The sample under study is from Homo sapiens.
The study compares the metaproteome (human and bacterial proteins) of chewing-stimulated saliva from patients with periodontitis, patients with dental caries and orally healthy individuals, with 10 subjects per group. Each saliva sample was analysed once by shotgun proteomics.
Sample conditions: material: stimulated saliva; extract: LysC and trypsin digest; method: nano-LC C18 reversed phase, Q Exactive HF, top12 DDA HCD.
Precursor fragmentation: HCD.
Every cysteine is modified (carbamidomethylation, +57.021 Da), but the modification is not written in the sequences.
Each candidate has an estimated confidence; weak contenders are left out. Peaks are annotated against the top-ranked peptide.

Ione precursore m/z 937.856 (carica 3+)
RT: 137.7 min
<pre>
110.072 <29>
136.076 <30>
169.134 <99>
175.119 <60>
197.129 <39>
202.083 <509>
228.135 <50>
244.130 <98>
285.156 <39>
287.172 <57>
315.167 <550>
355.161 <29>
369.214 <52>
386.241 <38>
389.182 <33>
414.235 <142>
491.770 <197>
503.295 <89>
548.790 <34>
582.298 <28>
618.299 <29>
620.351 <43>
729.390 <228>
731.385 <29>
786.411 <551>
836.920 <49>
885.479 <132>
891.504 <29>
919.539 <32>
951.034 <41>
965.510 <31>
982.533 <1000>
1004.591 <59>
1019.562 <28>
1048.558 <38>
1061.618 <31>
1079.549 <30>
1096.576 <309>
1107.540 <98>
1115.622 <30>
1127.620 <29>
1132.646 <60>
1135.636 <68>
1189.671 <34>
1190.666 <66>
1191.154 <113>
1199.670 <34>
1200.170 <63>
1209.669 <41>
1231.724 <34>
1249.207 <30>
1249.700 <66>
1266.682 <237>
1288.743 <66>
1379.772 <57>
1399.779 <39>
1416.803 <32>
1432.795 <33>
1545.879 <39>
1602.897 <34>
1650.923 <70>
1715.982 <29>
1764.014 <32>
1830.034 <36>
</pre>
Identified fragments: 982.53 (y9+), 786.41 (y7+), 315.17 (b3+), 202.08 (b2+), 1096.58 (y10+), 1266.68 (y12+), 729.39 (y6+), 491.77 (y9++), 414.24 (b4+), 885.48 (y8+), 1191.15 (y23-NH3++), 169.13 (int PV-CO), 503.30 (y4+), 1650.92 (y16+), 1135.64 (y22++), 1190.67 (y23-H2O++), 1249.70 (y24++ isotope), 1200.17 (y23++ isotope), 175.12 (y1+), 287.17 (a3+), 1379.77 (y13+), 228.14 (int NL), 951.03 (y18++), 1209.67 (y11+), 285.16 (int VQG), 1545.88 (b15+), 197.13 (int PV), 386.24 (a4+), 1048.56 (b10+), 1830.03 (b18+), 1199.67 (y23++), 1602.90 (b16+), 548.79 (y10++), 1432.80 (b14+), 1764.01 (y17+), 965.51 (y9-NH3+), 1079.55 (y10-NH3+), 1249.21 (y24++), 1715.98 (b17+), 110.07 (imm H)
Rank 1: SNLVQGVNVHLGTLIGLNPVGPESQIR
Assignment confidence: 0.99
Runners-up: n/a
Molecular formula: C123H207N37O38; Protein: BPI fold-containing family B member 2 (BPIFB2, Q8N4F0); Taxon: Homo sapiens; Measured neutral mass: 2810.546 Da; Order not fixed by the main ion series: S1-N2, G6-V9, G12-L14, P22-E23, S24-I26